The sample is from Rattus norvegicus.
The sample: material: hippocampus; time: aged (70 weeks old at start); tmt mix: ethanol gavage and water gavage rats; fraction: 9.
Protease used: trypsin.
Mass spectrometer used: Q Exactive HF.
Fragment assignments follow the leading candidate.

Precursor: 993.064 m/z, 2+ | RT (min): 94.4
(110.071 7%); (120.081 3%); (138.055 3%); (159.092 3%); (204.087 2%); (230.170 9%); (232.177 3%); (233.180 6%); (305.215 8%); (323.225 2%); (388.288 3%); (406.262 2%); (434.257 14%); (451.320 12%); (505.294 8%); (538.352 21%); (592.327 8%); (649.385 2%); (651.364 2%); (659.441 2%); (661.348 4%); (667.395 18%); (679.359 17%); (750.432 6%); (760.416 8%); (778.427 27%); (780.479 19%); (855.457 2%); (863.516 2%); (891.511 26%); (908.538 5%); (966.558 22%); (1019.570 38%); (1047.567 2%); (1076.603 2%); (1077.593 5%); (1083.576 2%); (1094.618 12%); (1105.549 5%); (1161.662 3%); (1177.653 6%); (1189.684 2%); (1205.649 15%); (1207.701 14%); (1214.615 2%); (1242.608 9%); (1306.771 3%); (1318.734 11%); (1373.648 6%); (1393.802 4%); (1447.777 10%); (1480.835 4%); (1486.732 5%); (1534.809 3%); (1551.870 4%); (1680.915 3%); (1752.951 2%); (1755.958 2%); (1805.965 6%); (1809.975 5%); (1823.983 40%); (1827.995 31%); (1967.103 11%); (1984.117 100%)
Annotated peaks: 1019.57 = b7; 778.43 = b5; 891.51 = b6; 966.56 = y5; 538.35 = y2; 780.48 = y4; 667.40 = y3; 679.36 = b4; 1205.65 = b8; 434.26 = b1; 1207.70 = y7; 451.32 = y1; 1094.62 = y6; 1318.73 = b9; 1447.78 = b10; 505.29 = b2; 592.33 = b3; 305.22 = whole tag; 760.42 = b5-H2O; 750.43 = a5; 1177.65 = a8; 1077.59 = y6-NH3; 1551.87 = y11; 1480.84 = y10; 661.35 = b4-H2O; 1393.80 = y9; 1534.81 = b11; 1306.77 = y8; 159.09 = W immonium; 1076.60 = y6-H2O; 651.36 = a4; 406.26 = a1; 649.39 = y3-H2O; 1189.68 = y7-H2O; 863.52 = a6
Best hit: (tmtpro)-EASSVLQWLESK(tmtpro)
Match probability: 99%
Competing matches: none
Elemental formula: C77[13C]14H147N17[15N]4O27 | Backbone bonds with an ion: 11 of 11 | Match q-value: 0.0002 | Organism: Rattus norvegicus